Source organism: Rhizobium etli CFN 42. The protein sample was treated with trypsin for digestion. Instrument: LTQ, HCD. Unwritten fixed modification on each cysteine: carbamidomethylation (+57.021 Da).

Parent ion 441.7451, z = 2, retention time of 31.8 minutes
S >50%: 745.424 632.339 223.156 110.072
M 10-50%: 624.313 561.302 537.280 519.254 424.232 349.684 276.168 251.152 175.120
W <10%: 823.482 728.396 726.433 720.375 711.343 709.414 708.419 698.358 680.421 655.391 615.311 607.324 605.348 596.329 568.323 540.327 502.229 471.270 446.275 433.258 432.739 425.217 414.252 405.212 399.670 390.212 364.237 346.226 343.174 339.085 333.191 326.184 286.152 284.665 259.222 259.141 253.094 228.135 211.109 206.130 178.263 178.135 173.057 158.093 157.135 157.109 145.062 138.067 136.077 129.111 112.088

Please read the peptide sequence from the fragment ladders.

Precursor m/z 441.7451, charge 2+, neutral mass 881.476 Da.

The y-ion series, read from the C-terminus, with a start of 19.018 (water plus a proton):
y1 175.120: +156.102 = R
y2 276.168: +101.048 = T
y3 405.212: +129.044 = E
y4 519.254: +114.042 = N
y5 632.339: +113.085 = L/I
y6 745.424: +113.085 = L/I
Last y -> MH+ (whole peptide): 137.06 = H

Reading from the N-terminal end, the b series starts at a proton (1.007):
b2 251.152: +250.145 = perhaps H + L/I (order unknown)
b3 364.237: +113.085 = L/I
b5 607.324: +243.087 = perhaps D + Q, or E + N, or G + W (order unknown)
Mass difference, last b ion to MH+ minus H2O: 257.15 = perhaps E + K, or R + T (order unknown)

Matched peptide: HLLNETR. Calculated mass: 881.472 Da. The mass differences alone cannot distinguish L from I.

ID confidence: almost certain
Explained peaks: y5+ = 632.339, y6+ = 745.424, imm H = 110.072, a2+ = 223.156, b2+ = 251.152, y2+ = 276.168, y1+ = 175.120, y4+ = 519.254, b3-H2O+ = 346.226, y1-NH3+ = 158.093, int(LN) = 228.135, b5+ = 607.324, p-H2O++ = 432.739, y2-NH3+ = 259.141, y5-NH3+ = 615.311, imm R-NH3 = 112.088, y4-NH3+ = 502.229, b3+ = 364.237, y3+ = 405.212, y1-H2O+ = 157.109, y6-NH3+ = 728.396
Apparently also in the isolation window: RALQAPAR [z=2] - b5+ = 540.327, y6+ = 655.391, b7+ = 708.419, y7+ = 726.433